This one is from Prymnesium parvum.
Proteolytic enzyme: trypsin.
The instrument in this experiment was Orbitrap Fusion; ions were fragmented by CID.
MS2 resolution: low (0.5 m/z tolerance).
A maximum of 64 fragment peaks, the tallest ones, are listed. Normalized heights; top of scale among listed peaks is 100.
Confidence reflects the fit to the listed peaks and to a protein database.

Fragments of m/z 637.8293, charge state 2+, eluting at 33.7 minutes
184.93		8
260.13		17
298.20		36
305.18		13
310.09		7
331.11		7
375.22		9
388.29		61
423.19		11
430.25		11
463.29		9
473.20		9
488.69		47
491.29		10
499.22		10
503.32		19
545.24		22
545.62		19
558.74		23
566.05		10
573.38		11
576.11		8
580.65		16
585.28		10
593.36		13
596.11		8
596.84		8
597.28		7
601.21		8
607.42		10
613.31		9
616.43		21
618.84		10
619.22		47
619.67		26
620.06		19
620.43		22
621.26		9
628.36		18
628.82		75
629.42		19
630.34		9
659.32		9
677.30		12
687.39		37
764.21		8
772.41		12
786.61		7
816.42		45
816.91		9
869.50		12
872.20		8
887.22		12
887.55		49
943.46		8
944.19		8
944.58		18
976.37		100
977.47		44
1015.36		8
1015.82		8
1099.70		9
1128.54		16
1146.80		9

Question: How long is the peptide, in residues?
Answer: 13 residues.

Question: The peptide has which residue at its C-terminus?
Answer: Lysine, written K.

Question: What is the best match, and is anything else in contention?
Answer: ASGDKEALDGALK
Match confidence: secure

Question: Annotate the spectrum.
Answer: 260.13 (y2+), 331.11 (b4+), 388.29 (y4+), 503.32 (y5+), 558.74 (y11++), 616.43 (y6+), 628.82 (parent-H2O++), 659.32 (b7+), 687.39 (y7+), 772.41 (b8+), 816.42 (y8+), 869.50 (b9-H2O+), 887.55 (b9+), 944.58 (y9+), 1015.36 (b11+), 1128.54 (b12+)